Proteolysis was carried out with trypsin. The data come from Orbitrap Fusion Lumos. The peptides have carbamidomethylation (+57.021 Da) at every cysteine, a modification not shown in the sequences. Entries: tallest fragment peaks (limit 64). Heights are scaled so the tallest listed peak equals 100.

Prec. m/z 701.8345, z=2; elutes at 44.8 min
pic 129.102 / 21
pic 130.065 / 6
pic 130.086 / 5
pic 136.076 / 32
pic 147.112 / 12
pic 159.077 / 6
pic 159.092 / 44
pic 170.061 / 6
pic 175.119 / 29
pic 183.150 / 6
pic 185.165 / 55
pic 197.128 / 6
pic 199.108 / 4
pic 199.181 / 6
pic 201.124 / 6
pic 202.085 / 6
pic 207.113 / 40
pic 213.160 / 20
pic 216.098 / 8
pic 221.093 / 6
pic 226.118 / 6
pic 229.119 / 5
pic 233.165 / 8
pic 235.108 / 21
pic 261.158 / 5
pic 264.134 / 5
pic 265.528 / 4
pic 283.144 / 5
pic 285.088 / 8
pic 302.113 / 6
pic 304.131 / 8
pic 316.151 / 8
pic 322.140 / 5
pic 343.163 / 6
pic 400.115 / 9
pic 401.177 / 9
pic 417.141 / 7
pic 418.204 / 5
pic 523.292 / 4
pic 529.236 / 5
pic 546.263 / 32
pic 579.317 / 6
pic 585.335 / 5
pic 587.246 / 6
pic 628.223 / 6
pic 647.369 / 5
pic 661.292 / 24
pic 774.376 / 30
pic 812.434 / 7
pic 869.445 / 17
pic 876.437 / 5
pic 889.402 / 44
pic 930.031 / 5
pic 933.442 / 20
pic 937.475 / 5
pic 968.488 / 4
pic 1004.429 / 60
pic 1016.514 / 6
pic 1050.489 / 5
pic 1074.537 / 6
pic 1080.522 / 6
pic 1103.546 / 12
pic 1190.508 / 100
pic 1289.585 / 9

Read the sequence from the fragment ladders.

Since the precursor at m/z 701.8345 has charge 2+, its neutral mass is 1401.654 Da.

y series, read from the C-terminus, beginning at water plus a proton (19.018):
y1 175.119: +156.101 = R
y3 418.204: +243.085 = a gap, perhaps D + Q, or E + N, or G + W
y4 546.263: +128.059 = Q
y5 661.292: +115.029 = D
y6 774.376: +113.084 = L/I
y7 889.402: +115.026 = D
y8 1004.429: +115.027 = D
y9 1190.508: +186.079 = W
y10 1289.585: +99.077 = V
Intact peptide (MH+) less the final y ion: 113.08 = L/I

Putting the steps together: LVWDDLDQ<gap 243.085>R. This is not a full sequence. I and L are not distinguished.

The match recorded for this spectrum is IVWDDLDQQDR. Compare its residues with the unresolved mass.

243.085 = QD (calculated 243.086)
The peptide's calculated mass is 1401.652 Da.

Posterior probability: 0.99
Annotated peaks: 159.092 is Imm-W | 175.119 is y1 | 185.165 is a2 | 201.124 is int(DL-CO) | 213.160 is b2 | 229.119 is int(DL) | 302.113 is int(WD) | 322.140 is y5-H2O^2 | 401.177 is y3-NH3 | 417.141 is int(WDD) | 418.204 is y3 | 529.236 is y4-NH3 | 546.263 is y4 | 587.246 is y9-NH3^2 | 661.292 is y5 | 774.376 is y6 | 889.402 is y7 | 1004.429 is y8 | 1190.508 is y9 | 1289.585 is y10